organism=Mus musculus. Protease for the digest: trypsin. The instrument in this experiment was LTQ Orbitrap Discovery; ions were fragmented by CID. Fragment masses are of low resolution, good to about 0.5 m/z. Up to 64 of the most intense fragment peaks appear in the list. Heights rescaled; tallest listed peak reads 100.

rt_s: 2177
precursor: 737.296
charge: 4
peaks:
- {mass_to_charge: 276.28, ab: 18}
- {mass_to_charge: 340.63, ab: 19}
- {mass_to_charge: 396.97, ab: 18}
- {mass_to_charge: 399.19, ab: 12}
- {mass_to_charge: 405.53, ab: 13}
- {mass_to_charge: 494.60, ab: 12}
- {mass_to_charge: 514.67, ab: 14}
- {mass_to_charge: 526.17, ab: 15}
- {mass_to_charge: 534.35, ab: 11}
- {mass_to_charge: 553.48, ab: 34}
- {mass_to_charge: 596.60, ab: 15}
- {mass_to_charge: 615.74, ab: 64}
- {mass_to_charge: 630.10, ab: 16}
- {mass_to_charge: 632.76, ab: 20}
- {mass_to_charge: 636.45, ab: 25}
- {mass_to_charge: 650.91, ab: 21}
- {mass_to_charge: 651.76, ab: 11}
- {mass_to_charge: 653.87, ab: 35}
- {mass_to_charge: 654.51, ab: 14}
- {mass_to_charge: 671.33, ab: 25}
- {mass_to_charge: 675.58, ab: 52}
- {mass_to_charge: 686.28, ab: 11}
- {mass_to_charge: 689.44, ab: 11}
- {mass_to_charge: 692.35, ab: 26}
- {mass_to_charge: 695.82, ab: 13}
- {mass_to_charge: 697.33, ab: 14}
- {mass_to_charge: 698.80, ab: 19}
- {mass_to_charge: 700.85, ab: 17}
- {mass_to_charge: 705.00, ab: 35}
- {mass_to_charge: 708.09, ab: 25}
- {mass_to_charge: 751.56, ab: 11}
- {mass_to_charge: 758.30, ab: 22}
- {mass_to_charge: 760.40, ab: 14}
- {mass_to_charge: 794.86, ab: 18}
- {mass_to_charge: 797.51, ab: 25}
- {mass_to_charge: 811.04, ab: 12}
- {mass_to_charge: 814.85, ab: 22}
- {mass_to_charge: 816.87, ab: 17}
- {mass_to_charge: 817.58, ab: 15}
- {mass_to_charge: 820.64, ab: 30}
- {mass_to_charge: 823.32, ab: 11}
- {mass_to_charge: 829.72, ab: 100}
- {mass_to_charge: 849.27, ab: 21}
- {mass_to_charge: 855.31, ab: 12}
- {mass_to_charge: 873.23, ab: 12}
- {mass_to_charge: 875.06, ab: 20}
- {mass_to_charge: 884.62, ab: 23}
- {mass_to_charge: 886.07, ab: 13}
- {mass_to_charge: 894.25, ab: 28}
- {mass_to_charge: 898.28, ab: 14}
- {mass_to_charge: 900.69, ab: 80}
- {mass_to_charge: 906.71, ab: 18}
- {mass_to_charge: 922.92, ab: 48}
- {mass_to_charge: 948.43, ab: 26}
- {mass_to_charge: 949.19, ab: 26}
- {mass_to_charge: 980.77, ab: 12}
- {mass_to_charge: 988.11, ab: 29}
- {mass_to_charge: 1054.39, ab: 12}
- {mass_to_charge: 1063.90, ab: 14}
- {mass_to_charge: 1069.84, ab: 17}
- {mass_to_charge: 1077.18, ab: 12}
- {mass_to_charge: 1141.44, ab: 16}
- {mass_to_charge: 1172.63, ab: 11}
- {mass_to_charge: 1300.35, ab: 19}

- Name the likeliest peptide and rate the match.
  SC[+57.0215]HDEEDDDGEEEVKSFEEKEM[+15.9949]EK (confident)

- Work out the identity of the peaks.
  276.28,y2
340.63,y5 2+
1172.63,y9
650.91,y10 2+
829.72,y13 2+
553.48,y13 3+
894.25,y14 2+
596.60,y14 3+
653.87,y16 3+
900.69,y22 3+
758.30,b6
873.23,b7
988.11,b8
494.60,b8 2+
1069.84,b18 2+
814.85,b14-H2O 2+